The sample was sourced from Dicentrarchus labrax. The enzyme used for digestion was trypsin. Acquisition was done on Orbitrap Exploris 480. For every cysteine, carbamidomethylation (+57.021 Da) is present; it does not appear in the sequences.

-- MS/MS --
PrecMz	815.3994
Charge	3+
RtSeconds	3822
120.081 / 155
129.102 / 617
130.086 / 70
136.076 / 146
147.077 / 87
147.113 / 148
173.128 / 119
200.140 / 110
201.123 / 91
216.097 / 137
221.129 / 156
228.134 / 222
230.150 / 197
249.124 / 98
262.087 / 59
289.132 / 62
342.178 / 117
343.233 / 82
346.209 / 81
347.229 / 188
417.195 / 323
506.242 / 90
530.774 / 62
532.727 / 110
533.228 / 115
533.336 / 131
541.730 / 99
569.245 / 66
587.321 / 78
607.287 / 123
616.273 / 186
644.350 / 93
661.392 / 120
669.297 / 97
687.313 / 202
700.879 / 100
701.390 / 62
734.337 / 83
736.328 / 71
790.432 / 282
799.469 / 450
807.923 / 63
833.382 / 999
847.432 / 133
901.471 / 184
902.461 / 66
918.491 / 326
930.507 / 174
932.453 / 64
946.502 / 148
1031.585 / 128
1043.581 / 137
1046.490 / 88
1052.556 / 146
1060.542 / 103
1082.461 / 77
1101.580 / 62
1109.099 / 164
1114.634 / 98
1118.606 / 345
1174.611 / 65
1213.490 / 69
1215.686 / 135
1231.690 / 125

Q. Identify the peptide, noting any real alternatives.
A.
#1 TNM(+15.99)ENKFNSMLSLQEQSVSLK (confidence 98%)

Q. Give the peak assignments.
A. 120.081 Imm-F, 129.102 y1-H2O, 130.086 y1-NH3, 147.113 y1, 216.097 b2, 347.229 y3, 532.727 b9-H2O^2, 533.228 b9-NH3^2, 533.336 y5, 541.730 b9^2, 644.350 y6-NH3, 661.392 y6, 790.432 y7, 847.432 y15-NH3^2, 901.471 y8-NH3, 918.491 y8, 1031.585 y9, 1082.461 b9, 1101.580 y10-NH3, 1118.606 y10, 1213.490 b10, 1231.690 y11
Likely also present: TKISTNVEETKTALMPIVESVR/3 at m/z 816.11, with 230.150 b2, 343.233 b3, 799.469 y7, 930.507 y8, 1114.634 y10, 1215.686 y11